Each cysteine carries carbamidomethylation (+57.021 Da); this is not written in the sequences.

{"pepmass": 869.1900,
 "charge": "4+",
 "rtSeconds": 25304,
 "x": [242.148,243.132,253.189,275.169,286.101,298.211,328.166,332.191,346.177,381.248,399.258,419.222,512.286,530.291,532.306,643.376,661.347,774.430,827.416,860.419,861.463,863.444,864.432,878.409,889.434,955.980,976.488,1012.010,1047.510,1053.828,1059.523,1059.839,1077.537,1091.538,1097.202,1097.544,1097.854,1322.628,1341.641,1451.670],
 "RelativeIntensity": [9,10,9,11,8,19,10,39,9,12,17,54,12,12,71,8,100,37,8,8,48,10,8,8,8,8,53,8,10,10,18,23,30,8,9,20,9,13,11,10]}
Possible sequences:
* ALLTMIQQFEKDFTKDIEGSTTDSLELSGGAK, probability 99%
Mods: none
Chemical formula: C151H245N37O54S
Theoretical neutral mass: 3472.7283 Da
Precursor error: +0.7 ppm
Share of listed intensity explained: 78%
Bond coverage: 15 of 31
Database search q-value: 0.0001
From protein: dynamin GTPase (TRIADDRAFT_53484, B3RPC4)
Position in protein: 329-360
Order taken from the database: A1-L2, M5-I6, Q7-I17, G19-T21, G30-K32
Peak assignments:
mz,ion
242.148,int(IQ)
243.132,int(IE)
275.169,y3
298.211,b3
328.166,int(LTM-H2O)
332.191,y4
346.177,int(LTM)
381.248,b4-H2O
399.258,b4
419.222,y5
512.286,b5-H2O
532.306,y6
643.376,b6
661.347,y7
774.430,y8
861.463,y9
976.488,y10
1077.537,y11
1097.202,y30+++
1097.544,y30+++ M+1
1322.628,y14
1341.641,b24-H2O++
1451.670,y15

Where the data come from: The sample is from Trichoplax sp. H2. Sample details: material: whole animals. Peptides were generated by digestion with trypsin. Fragmentation by HCD; spectra measured on Q Exactive.